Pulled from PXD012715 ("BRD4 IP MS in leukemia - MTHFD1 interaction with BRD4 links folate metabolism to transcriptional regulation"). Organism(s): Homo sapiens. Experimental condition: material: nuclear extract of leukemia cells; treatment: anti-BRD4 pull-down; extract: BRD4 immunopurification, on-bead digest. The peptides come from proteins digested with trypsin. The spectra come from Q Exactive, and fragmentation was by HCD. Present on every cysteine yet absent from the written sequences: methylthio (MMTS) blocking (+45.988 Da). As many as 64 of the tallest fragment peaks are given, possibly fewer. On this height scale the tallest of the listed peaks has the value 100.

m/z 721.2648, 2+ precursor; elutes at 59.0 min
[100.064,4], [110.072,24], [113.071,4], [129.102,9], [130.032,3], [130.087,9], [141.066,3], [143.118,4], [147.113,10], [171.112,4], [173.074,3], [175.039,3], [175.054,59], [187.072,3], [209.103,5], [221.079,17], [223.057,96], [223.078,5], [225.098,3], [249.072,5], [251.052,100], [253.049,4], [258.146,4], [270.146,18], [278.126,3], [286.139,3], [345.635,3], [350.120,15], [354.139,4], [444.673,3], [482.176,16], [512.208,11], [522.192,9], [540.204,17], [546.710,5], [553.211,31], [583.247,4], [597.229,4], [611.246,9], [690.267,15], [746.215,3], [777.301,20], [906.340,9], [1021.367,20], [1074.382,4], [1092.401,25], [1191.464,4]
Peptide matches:
1. TCVADESHAGCEK | 99%
Theoretical neutral mass: 1440.5142 Da | Error: +0.6 ppm | Bond coverage: 9 of 12 | From protein: Albumin (ALB, P02769) | Location: 76-88 | Organism: Bos taurus | Measured neutral mass: 1440.515 Da | Order not shown by the fragments: T1-C2, G10-E12
Peak assignments:
[100.064,4] (?), [110.072,24] (Imm-H), [113.071,4] (?), [129.102,9] (y(1)-H2O+), [130.032,3] (?), [130.087,9] (y(1)-NH3+), [141.066,3] (?), [143.118,4] (internal VA-CO), [147.113,10] (y(1)+), [171.112,4] (internal VA), [173.074,3] (?), [175.039,3] (?), [175.054,59] (?), [187.072,3] (internal AD), [209.103,5] (internal HA), [221.079,17] (internal CV-CO), [223.057,96] (a(2)+), [223.078,5] (?), [225.098,3] (internal SH), [249.072,5] (internal CV), [251.052,100] (b(2)+), [253.049,4] (?), [258.146,4] (y(2)-H2O+), [270.146,18] (?), [278.126,3] (?), [286.139,3] (internal VAD), [345.635,3] (y(6)++), [350.120,15] (b(3)+), [354.139,4] (internal ESH), [444.673,3] (y(8)-H2O++), [482.176,16] (y(4)+), [512.208,11] (?), [522.192,9] (?), [540.204,17] (?), [546.710,5] (y(10)++), [553.211,31] (y(5)+), [583.247,4] (?), [597.229,4] (?), [611.246,9] (?), [690.267,15] (y(6)+), [746.215,3] (?), [777.301,20] (y(7)+), [906.340,9] (y(8)+), [1021.367,20] (y(9)+), [1074.382,4] (y(10)-H2O+), [1092.401,25] (y(10)+), [1191.464,4] (y(11)+)